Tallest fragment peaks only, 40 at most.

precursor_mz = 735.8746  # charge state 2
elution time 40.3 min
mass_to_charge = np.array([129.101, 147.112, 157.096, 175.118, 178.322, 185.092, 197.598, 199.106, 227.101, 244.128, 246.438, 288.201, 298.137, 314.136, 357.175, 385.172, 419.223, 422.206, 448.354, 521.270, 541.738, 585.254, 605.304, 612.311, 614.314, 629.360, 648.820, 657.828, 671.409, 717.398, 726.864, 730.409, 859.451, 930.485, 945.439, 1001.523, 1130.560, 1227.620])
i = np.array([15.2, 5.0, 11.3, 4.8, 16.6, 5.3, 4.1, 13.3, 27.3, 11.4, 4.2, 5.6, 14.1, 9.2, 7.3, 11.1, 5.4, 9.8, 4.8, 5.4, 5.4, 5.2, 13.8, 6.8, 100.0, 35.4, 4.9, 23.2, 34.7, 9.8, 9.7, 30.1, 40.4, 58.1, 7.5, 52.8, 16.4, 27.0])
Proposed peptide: GVSPEAAETPLNSAK
Confidence in the match: 99%
Mods: none; Molecular formula: C62H103N17O24; Bond coverage: 10 of 14; Precursor neutral mass: 1469.735 Da
Assignments:
129.101 a2
147.112 y1
157.096 b2
185.092 int. SP
199.106 int. TP
227.101 int. PE
244.128 b3
298.137 int. PEA
314.136 int. SPE
385.172 int. SPEA
419.223 y4
605.304 y12-H2O++
614.314 y12++
629.360 y6
648.820 y13-H2O++
657.828 y13++
726.864 prec-H2O++
730.409 y7
859.451 y8
930.485 y9
1001.523 y10
1130.560 y11
1227.620 y12

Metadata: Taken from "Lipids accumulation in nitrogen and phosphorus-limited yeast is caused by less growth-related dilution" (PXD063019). Organisms in this study: Yarrowia lipolytica and Rhodotorula toruloides. Recorded for this sample: strain: IFO0880; material: cells; method: label-free data-dependent acquisition, Orbitrap Fusion Lumos. Enzyme: trypsin. Ion dissociation was performed by HCD.